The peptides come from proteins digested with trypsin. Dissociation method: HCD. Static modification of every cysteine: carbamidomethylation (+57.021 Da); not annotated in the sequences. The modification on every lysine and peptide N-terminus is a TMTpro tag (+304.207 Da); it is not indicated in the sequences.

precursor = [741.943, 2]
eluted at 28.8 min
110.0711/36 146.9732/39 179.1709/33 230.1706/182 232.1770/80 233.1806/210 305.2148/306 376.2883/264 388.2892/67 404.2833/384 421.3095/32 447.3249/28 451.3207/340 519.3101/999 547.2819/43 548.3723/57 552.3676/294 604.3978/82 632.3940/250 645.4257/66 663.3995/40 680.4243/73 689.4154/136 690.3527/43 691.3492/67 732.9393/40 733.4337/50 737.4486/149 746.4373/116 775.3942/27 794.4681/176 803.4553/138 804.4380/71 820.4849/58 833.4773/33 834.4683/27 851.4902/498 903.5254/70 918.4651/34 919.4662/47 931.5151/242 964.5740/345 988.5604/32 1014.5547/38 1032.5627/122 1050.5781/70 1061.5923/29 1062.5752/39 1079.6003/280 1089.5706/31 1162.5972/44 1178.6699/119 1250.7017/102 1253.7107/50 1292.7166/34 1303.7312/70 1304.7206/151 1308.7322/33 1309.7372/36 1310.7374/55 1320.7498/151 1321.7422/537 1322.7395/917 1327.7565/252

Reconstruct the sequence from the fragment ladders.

A neutral mass of 1481.871 Da follows from the precursor at m/z 741.943 with charge 2+.

Beginning at water plus a proton (19.018), read the y ions from the C-terminus:
y1 451.3207: +432.3029 = K(+304.21)
y2 552.3676: +101.0469 = T
y3 680.4243: +128.0567 = Q
y4 737.4486: +57.0243 = G
y5 794.4681: +57.0195 = G
y6 851.4902: +57.0221 = G
y7 964.5740: +113.0838 = L/I
y8 1079.6003: +115.0263 = D
The gap from the last y ion to the whole peptide (MH+) is 403.28, which corresponds to V with the terminal +304.21

b ladder as read from the N-terminus, with a proton (1.007) as the base:
b1 404.2833: +403.2760 = V with the terminal +304.21
b2 519.3101: +115.0268 = D
b3 632.3940: +113.0839 = L/I
b4 689.4154: +57.0214 = G
b5 746.4373: +57.0219 = G
b6 803.4553: +57.0180 = G
b7 931.5151: +128.0598 = Q
b8 1032.5627: +101.0476 = T
End of the b ladder to MH+ - H2O: 432.31 = K(+304.21)

With a calculated mass of 1481.870 Da, VDIGGGQTK is the matched peptide. The ladders do not distinguish L from I.

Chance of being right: 99%
Fragment annotation:
m/z 451.3207: y1
m/z 552.3676: y2
m/z 680.4243: y3
m/z 737.4486: y4
m/z 794.4681: y5
m/z 851.4902: y6
m/z 964.5740: y7
m/z 1079.6003: y8
m/z 404.2833: b1
m/z 519.3101: b2
m/z 632.3940: b3
m/z 689.4154: b4
m/z 746.4373: b5
m/z 803.4553: b6
m/z 931.5151: b7
m/z 1032.5627: b8
m/z 663.3995: y3-NH3
m/z 833.4773: y6-H2O
m/z 834.4683: y6-NH3
m/z 1061.5923: y8-H2O
m/z 1062.5752: y8-NH3
m/z 1014.5547: b8-H2O
m/z 376.2883: a1
m/z 604.3978: a3
m/z 903.5254: a7
m/z 732.9393: precursor-H2O 2+
m/z 733.4337: precursor-NH3 2+
m/z 305.2148: cleaved tag